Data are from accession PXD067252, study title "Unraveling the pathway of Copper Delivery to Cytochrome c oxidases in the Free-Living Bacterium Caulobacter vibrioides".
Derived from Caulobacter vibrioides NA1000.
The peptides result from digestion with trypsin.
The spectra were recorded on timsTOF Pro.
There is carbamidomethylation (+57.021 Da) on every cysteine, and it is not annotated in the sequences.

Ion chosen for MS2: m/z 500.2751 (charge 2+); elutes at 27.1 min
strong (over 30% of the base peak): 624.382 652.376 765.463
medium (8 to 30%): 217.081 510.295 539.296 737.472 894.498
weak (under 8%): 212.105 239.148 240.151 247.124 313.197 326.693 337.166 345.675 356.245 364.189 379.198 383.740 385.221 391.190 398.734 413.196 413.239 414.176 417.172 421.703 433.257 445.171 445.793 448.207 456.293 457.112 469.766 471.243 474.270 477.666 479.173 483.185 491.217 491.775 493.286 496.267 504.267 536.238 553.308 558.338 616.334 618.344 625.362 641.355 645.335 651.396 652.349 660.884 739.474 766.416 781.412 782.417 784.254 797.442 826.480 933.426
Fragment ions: b6 at 652.38, b7 at 765.46, a6 at 624.38, b5 at 539.30, b8 at 894.50, a7 at 737.47, y2-H2O at 217.08, PGILE internal at 510.30, b3 at 385.22, b6++ at 326.69, b2-NH3 at 239.15, GILE internal at 413.24
ID: VREPGILES, 90%
Modified residues: none | Calculated mass: 998.5397 Da | Intensity explained: 67% | Cleavages seen: 5 of 8 | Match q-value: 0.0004 | Protein's organism: Caulobacter vibrioides | Measured neutral mass: 998.536 Da | Peptide ends: one end was not made by the enzyme | Stretches of unproven order: V1-E3, P4-G5